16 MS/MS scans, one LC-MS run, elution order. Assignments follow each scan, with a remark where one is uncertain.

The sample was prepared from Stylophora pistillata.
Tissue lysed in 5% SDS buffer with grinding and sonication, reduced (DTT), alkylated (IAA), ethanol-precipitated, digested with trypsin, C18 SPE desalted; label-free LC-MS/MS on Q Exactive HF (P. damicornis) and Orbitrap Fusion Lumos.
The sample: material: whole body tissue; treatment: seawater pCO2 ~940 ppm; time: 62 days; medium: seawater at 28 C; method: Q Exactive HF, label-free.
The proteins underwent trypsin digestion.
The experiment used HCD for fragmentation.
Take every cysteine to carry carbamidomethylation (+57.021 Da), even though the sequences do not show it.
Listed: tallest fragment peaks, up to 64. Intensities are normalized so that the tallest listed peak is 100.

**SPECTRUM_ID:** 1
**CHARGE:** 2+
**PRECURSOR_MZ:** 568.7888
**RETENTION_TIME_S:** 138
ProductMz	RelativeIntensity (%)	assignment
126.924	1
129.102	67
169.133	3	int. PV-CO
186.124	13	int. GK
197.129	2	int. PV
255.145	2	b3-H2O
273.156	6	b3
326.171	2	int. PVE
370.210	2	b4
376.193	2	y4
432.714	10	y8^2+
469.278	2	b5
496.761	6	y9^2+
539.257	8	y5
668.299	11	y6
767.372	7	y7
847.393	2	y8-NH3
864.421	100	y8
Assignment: SGKPVEYSGGR [99%]
Modifications: none; Precursor error: +0.8 ppm; Intensity explained: 72%; Precursor neutral mass: 1135.563 Da

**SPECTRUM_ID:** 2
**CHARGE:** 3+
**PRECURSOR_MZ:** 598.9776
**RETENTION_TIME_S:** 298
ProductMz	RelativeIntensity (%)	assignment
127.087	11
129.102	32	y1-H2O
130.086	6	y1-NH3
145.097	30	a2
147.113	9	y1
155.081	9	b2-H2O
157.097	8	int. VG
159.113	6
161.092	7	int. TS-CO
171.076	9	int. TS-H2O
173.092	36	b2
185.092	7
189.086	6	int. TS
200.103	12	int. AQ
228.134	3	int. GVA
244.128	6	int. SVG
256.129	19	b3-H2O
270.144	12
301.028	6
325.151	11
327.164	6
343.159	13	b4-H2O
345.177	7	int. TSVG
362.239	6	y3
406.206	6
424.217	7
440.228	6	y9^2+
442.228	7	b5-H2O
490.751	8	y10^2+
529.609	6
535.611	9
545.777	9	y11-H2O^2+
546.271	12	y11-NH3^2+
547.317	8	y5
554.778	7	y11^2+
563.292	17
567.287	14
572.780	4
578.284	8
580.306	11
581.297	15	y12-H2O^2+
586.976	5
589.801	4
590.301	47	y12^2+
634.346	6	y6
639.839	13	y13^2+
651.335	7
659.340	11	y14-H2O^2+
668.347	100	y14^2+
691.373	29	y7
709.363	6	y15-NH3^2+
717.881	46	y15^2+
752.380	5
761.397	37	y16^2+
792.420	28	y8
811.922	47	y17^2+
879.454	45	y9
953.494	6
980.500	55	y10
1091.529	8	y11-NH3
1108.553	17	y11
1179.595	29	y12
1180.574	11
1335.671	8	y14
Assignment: ATTSVGVAQTSTGSGQSKK [99%]
Modifications: none; Precursor error: -0.5 ppm; Intensity explained: 82%; Precursor neutral mass: 1793.911 Da

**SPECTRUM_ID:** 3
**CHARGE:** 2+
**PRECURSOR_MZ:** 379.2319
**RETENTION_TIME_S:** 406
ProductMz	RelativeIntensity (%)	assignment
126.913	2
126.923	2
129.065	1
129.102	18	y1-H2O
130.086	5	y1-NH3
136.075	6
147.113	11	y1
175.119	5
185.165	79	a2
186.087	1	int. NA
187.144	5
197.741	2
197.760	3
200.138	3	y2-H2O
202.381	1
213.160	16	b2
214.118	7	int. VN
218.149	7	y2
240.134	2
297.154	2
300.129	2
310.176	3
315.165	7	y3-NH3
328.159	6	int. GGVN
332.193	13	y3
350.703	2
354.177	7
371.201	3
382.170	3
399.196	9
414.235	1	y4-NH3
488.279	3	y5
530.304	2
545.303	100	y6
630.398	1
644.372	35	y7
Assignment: IVGGVNAK [99%]
Modifications: none; Precursor error: -0.2 ppm; Intensity explained: 83%; Precursor neutral mass: 756.449 Da

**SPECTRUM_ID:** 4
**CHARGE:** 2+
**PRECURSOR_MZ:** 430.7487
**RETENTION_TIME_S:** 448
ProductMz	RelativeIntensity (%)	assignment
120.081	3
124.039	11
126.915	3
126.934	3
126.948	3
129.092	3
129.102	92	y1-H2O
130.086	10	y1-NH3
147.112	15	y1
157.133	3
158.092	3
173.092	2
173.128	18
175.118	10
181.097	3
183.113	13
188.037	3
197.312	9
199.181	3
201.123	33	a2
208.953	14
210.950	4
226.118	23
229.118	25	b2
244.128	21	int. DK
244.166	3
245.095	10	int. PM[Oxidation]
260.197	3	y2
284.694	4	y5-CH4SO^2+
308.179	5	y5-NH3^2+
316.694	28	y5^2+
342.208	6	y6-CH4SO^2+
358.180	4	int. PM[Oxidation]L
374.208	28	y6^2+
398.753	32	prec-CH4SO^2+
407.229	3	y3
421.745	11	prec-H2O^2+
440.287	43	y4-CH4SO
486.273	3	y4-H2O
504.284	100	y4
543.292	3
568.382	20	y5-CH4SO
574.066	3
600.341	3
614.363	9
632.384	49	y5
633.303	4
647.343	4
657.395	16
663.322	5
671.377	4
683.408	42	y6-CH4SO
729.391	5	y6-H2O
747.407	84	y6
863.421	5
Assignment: IDKPM[Oxidation]LK [99%]
Modifications: oxidation on M5; Precursor error: -1.0 ppm; Intensity explained: 78%; Precursor neutral mass: 859.483 Da

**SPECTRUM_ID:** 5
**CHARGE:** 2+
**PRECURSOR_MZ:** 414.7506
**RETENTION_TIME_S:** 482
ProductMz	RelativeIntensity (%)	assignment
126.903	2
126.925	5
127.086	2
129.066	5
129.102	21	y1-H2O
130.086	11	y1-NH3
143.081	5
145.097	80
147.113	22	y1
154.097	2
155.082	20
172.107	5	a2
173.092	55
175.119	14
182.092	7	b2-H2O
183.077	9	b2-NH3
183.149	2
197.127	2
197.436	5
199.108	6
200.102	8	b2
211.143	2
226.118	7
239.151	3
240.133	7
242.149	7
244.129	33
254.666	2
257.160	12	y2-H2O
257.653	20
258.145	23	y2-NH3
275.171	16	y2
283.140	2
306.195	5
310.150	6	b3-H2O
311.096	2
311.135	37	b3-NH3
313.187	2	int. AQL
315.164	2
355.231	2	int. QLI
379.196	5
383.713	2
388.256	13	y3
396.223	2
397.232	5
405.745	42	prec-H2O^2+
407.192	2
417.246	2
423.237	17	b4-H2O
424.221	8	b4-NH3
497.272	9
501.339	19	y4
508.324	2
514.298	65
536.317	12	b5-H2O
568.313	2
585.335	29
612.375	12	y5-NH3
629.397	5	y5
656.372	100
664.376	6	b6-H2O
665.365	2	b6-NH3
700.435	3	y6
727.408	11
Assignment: QAQLIQK [99%]
Modifications: none; Precursor error: +0.2 ppm; Intensity explained: 38%; Precursor neutral mass: 827.487 Da

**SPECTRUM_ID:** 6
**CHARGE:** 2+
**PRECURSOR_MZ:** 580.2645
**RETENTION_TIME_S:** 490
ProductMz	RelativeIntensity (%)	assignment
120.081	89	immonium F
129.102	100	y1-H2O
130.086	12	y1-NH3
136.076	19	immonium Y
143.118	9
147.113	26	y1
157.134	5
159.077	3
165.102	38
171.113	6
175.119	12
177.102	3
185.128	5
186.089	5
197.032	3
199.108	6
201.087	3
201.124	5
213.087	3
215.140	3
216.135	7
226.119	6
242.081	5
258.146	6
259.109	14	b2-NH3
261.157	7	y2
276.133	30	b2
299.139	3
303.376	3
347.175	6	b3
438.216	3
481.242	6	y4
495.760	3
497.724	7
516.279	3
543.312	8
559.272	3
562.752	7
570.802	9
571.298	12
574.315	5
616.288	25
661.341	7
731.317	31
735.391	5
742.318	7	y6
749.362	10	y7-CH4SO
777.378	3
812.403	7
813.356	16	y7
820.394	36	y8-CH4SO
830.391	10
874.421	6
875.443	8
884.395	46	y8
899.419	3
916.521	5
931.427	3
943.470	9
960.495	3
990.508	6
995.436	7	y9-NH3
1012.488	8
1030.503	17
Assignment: FQAANM[Oxidation]GYNK [99%]
Modifications: oxidation on M6; Precursor error: +1.4 ppm; Intensity explained: 55%; Precursor neutral mass: 1158.514 Da

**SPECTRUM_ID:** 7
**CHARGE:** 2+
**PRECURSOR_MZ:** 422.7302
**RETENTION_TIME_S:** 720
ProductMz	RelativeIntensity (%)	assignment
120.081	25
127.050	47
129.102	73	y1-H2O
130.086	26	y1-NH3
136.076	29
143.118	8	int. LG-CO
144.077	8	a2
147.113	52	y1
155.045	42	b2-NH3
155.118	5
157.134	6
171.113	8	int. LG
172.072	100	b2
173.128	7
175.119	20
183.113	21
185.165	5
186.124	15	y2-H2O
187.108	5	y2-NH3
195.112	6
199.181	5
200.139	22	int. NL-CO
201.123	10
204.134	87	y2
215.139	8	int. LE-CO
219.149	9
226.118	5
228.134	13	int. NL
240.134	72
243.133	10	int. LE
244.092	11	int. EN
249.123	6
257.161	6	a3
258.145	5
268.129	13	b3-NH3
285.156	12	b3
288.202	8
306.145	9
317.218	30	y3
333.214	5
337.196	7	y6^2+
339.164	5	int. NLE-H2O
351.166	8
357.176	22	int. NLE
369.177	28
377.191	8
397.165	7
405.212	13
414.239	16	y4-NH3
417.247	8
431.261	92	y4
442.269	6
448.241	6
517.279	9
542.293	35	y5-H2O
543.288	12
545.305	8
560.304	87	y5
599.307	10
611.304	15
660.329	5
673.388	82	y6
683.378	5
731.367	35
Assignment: GNLENLGK [99%]
Modifications: none; Precursor error: +1.0 ppm; Intensity explained: 65%; Precursor neutral mass: 843.446 Da

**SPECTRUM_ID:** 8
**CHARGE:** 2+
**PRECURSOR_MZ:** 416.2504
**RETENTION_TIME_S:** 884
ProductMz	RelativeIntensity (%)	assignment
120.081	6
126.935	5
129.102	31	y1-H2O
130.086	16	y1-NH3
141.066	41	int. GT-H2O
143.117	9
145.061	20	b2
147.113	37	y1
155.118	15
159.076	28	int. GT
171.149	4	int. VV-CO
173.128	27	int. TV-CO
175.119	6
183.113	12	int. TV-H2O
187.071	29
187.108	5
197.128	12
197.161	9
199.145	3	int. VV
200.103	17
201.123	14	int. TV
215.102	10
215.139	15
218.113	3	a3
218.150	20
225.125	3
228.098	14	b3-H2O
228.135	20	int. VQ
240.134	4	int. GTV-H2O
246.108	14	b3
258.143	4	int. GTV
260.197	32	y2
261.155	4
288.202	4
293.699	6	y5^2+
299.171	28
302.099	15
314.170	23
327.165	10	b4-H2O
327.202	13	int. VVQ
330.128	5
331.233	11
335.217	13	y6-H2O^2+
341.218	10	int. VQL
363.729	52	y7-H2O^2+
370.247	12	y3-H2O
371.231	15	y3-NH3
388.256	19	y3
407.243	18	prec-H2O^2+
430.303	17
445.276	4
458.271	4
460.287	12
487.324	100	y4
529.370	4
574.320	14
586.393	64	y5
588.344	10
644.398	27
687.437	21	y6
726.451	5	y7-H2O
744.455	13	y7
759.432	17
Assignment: SGTVVQLK [99%]
Modifications: none; Precursor error: +0.1 ppm; Intensity explained: 66%; Precursor neutral mass: 830.486 Da
Likely also present: ADDVVIAK (2+), giving 187.071 [b2]; 218.150 [y2]; 302.099 [b3]; 331.233 [y3]; 430.303 [y4]; 529.370 [y5]; 644.398 [y6]

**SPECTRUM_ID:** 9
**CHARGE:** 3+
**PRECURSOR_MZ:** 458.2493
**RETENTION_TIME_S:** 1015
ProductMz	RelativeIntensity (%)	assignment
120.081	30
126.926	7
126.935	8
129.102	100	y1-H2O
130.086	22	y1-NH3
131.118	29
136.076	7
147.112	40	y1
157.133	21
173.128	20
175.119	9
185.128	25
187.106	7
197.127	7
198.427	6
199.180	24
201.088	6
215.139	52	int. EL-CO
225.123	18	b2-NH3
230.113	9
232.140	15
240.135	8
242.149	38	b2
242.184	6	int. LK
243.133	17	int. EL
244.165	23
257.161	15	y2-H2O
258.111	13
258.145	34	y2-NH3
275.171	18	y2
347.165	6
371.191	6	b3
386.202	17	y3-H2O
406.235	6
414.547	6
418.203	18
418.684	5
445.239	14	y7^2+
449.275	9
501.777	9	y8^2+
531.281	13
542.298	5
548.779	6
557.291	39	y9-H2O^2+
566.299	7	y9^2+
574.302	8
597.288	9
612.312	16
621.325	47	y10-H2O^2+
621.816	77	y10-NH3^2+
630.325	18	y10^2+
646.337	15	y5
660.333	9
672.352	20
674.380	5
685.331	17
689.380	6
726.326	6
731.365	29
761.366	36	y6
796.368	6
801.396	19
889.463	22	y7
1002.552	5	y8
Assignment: IQELKDEIEQK [99%]
Modifications: none; Precursor error: +1.1 ppm; Intensity explained: 57%; Precursor neutral mass: 1371.726 Da

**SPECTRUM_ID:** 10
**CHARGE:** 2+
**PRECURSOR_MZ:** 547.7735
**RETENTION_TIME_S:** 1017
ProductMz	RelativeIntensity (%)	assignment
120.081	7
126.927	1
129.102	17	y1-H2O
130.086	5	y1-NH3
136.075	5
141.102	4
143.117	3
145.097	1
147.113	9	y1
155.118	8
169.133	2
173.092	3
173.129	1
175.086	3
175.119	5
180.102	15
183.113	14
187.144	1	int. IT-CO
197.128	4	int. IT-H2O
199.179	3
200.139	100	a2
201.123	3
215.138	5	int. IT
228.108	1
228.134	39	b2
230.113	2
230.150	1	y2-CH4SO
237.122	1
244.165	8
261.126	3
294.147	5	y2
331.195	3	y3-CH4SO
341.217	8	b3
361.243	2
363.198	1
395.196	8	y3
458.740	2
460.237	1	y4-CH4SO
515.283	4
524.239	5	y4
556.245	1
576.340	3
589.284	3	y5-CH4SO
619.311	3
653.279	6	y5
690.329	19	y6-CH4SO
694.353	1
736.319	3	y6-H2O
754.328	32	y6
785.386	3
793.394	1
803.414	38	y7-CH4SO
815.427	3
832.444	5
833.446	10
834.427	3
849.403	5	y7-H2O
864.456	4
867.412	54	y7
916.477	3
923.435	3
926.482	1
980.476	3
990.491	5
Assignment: NIITEETM[Oxidation]K [99%]
Modifications: oxidation on M8; Precursor error: -0.1 ppm; Intensity explained: 70%; Precursor neutral mass: 1093.532 Da

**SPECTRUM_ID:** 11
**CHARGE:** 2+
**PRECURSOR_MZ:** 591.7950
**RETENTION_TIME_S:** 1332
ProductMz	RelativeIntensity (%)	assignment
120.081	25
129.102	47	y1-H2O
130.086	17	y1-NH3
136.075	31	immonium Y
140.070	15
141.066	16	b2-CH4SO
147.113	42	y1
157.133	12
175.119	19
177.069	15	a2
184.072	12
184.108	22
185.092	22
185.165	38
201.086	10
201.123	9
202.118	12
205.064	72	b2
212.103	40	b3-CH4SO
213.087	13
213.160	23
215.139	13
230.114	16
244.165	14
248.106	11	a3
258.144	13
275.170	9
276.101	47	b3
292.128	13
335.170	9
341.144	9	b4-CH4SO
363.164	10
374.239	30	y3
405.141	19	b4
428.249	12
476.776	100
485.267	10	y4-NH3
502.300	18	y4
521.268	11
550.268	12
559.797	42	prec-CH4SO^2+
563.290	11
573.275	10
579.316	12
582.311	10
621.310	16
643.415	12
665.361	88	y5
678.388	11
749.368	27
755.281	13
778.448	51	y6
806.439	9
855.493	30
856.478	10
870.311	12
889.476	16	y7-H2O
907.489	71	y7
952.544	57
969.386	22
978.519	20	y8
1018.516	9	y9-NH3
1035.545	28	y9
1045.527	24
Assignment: M[Oxidation]GAEIYQNLK [99%]
Modifications: oxidation on M1; Precursor error: +0.3 ppm; Intensity explained: 50%; Precursor neutral mass: 1181.575 Da

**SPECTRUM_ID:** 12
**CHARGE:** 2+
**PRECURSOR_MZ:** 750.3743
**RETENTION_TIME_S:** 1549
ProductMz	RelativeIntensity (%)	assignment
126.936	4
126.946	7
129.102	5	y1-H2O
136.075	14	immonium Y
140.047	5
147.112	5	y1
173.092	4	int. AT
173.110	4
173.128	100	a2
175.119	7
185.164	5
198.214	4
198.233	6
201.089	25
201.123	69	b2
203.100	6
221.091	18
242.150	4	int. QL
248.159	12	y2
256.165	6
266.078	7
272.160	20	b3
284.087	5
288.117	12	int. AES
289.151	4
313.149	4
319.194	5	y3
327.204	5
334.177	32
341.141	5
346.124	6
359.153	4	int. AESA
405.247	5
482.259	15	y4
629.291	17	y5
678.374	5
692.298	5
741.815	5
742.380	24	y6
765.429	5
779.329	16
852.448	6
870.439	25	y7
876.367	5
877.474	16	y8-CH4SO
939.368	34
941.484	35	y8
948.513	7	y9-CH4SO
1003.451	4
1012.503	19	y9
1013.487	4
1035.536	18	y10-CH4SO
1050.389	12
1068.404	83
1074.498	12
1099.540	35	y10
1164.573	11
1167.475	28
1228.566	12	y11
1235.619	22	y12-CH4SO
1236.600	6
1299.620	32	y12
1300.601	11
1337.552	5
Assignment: TVAESAAQLM[Oxidation]YATK [99%]
Modifications: oxidation on M10; Precursor error: +0.2 ppm; Intensity explained: 56%; Precursor neutral mass: 1498.734 Da

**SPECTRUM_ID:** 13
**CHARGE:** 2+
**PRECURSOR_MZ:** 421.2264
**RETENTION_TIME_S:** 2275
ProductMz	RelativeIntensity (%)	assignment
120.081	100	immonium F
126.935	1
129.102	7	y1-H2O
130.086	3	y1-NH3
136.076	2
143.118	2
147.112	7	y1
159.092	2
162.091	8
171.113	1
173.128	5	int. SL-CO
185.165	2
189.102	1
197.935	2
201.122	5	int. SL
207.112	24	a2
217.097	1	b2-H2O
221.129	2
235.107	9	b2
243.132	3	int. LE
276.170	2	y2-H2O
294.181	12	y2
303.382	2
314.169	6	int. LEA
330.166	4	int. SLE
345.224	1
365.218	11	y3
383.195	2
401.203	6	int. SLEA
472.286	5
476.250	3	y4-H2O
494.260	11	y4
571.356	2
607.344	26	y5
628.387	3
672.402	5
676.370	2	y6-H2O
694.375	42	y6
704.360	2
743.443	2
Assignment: FSLEAFK [99%]
Modifications: none; Precursor error: +0.1 ppm; Intensity explained: 86%; Precursor neutral mass: 840.438 Da

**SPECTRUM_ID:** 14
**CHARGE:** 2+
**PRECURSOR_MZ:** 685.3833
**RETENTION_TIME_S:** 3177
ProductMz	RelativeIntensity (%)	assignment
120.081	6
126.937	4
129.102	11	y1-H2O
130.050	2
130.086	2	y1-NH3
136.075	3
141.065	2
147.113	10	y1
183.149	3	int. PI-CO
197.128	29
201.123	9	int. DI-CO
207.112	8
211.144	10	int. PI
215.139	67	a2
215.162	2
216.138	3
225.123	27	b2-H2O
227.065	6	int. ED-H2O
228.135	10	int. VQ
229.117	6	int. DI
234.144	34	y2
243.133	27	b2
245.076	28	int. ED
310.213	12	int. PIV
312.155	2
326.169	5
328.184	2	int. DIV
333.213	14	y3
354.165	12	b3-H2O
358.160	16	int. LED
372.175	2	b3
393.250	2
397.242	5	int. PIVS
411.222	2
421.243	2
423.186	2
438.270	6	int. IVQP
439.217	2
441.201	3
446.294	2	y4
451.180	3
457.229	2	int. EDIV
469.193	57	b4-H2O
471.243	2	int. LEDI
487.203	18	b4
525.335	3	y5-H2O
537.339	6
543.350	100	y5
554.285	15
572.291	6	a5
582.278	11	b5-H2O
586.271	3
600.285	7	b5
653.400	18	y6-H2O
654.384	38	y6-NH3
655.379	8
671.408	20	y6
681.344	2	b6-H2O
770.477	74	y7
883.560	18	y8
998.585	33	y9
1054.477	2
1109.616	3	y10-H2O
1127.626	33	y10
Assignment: ELEDIVQPIVSK [50%] or ELEDIVQPLVSK [50%]
The sequence fits with Ile and with Leu.
Precursor neutral mass: 1368.752 Da

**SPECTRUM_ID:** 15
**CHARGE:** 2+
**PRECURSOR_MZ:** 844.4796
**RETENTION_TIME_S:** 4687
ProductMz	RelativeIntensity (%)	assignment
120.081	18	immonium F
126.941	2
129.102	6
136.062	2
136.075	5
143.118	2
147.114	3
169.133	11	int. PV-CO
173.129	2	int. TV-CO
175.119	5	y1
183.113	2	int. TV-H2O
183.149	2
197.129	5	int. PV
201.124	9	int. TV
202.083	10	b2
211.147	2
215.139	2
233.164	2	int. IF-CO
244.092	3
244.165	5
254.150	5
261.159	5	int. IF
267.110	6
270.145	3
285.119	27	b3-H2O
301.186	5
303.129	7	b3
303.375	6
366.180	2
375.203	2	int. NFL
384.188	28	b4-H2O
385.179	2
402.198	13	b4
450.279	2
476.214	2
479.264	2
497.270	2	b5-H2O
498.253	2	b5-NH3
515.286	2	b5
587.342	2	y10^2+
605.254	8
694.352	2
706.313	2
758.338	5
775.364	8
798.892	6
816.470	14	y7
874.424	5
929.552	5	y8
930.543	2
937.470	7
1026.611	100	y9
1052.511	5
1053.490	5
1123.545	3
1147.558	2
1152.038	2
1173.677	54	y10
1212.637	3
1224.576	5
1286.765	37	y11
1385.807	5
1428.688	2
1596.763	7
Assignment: NSTVIFPLPVNFLAR [99%]
Modifications: none; Precursor error: -0.6 ppm; Intensity explained: 71%; Precursor neutral mass: 1686.945 Da

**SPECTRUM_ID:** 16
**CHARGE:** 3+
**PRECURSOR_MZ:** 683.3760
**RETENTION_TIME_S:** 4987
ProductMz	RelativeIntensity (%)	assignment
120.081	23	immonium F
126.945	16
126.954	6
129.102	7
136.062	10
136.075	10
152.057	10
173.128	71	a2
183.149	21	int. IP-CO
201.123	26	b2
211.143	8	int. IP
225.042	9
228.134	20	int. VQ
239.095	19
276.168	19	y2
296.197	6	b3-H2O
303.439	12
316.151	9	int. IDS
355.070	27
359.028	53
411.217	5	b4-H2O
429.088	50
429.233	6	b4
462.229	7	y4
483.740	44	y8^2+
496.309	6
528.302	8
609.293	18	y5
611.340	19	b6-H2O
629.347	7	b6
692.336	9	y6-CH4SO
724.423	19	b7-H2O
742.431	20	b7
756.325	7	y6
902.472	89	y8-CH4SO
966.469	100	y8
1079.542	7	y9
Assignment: TVIDSLLVQIPLM[Oxidation]FGETR [99%]
Modifications: oxidation on M13; Precursor error: +1.9 ppm; Intensity explained: 70%; Precursor neutral mass: 2047.106 Da